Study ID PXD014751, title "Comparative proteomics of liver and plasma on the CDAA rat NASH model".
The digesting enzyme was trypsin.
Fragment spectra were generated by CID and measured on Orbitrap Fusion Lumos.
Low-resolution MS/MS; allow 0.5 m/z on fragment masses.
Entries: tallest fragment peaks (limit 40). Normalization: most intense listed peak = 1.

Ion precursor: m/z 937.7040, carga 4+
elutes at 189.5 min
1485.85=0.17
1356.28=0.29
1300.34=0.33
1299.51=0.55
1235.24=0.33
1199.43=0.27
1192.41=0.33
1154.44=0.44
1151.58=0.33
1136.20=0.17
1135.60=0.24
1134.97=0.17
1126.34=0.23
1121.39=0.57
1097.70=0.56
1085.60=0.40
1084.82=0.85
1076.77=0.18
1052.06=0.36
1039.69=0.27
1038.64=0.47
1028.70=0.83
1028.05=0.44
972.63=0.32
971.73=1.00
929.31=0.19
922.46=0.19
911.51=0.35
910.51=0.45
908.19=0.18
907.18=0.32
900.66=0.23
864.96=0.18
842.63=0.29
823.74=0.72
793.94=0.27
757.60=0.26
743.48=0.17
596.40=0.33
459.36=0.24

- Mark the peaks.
  459.36 y4 | 596.40 y5 | 743.48 y19+++ | 842.63 b12++ | 900.66 y23+++ | 907.18 b13++ | 910.51 y8 | 971.73 b14++ | 1028.05 b15++ | 1038.64 y9 | 1039.69 y9 isotope | 1084.82 b16++ | 1126.34 b17-H2O++ | 1134.97 b17++ | 1151.58 y10 | 1199.43 b18++ or y21-NH3++ | 1299.51 b20++

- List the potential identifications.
  [TMT6plex]-NSC[Carbamidomethyl]ISEEERDAYEELLTQAEIQSNIHAVNR (0.99)

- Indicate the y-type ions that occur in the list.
  y4, y5, y8, y9, y10, y19 and y23.

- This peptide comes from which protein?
  IQ motif containing GTPase activating protein 2 (Iqgap2, A0A8I6AM38), residues 274 to 303; it is shared, with other genes numbering 1.

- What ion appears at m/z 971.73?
  The peak at m/z 971.73 comes from b14++, that is, the first 14 residues (NSCISEEERDAYEE), charge 2+.